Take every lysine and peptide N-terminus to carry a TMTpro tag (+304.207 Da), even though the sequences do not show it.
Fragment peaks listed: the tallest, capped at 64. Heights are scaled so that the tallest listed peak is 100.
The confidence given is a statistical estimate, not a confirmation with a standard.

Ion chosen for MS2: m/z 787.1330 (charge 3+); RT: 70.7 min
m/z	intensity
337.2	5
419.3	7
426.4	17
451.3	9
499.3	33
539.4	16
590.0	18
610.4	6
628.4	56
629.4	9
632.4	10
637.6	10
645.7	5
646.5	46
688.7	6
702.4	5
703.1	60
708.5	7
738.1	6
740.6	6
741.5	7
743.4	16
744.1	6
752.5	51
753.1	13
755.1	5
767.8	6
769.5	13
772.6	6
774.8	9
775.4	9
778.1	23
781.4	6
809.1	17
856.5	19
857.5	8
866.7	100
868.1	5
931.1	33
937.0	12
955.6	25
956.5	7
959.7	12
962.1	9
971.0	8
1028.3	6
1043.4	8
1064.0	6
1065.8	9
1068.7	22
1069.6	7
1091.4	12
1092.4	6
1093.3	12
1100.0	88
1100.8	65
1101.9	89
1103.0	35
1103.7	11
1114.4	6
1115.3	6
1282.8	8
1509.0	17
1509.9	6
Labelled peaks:
419.3,b1
426.4,b2++
499.3,y5
539.4,b4++
590.0,b5++
610.4,y6-H2O
628.4,y6
629.4,y6 isotope
637.6,b6-H2O++
646.5,b6++
703.1,b7++
743.4,y7
752.5,b8++
755.1,y14++
781.4,precursor-H2O+++
809.1,b9++
856.5,y8
857.5,y8 isotope
866.7,b10++
931.1,b11++
955.6,y9
956.5,y9 isotope
959.7,b12++
962.1,y15-H2O++
971.0,y15++
1068.7,y10
1069.6,y10 isotope
1093.3,b15++
1282.8,y12
1509.0,y14
1509.9,y14 isotope
Shortlist: {"NKPETIIVLDEGPAVR": 0.99}
Modified residues: only the fixed ones; Monoisotopic mass: 2358.3768 Da; Bonds covered: 12 of 15; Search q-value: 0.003; From protein: Serine/arginine repetitive matrix protein 1 (Srrm1, Q6AWQ1); Neutral mass: 2358.377 Da

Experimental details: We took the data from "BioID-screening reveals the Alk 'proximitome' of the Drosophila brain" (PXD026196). In terms of species, the sample is from Drosophila melanogaster. Sample details: material: larval brain; extract: streptavidin pull-down of biotinylated proteins. Proteins were proteolysed with trypsin. Setup: Orbitrap Fusion Lumos, CID. The fragment scans are low resolution (about ±0.5 m/z).